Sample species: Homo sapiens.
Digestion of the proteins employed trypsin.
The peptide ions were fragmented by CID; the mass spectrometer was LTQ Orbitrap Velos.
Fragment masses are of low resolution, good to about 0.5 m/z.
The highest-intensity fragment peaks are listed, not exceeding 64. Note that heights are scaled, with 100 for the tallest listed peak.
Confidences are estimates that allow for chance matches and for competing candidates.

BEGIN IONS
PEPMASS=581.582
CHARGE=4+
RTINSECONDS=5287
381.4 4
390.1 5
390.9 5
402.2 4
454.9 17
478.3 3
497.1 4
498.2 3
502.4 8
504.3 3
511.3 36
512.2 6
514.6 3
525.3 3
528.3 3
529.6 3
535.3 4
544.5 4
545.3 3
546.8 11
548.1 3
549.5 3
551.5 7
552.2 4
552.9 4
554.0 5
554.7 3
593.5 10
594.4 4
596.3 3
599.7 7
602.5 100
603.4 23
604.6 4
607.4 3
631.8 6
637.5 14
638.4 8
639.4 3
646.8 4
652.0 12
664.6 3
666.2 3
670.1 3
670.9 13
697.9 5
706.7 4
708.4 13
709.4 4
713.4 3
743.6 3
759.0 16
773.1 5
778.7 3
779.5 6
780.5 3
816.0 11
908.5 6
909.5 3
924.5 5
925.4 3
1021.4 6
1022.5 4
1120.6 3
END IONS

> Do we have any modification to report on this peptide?
Reportable modification: yes; a heavy SILAC label on K1 and a heavy SILAC label on K21.

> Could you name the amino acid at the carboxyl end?
Residue: lysine (K).

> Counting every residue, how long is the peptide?
Peptide length = 21 residues.

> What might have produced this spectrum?
K(+8)GHFTSLELVPPSTLTTTHLK(+8) - 99%

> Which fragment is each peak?
- b8(2+), 454.9
- b4, 478.3
- b9(2+), 511.3
- y11-H2O(2+), 593.5
- y11(2+), 602.5
- y5, 607.4
- y12(2+), 652.0
- b6, 666.2
- y6, 708.4
- y6 13C, 709.4
- y14(2+), 773.1
- b7, 779.5
- b7 13C, 780.5
- b8, 908.5
- b9, 1021.4
- b9 13C, 1022.5
- b10, 1120.6

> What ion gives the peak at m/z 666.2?
The ion observed at m/z 666.2 is b6. It represents the first 6 residues (KGHFTS), charge 1+.

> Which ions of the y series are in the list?
y5, y6, y11, y12 and y14.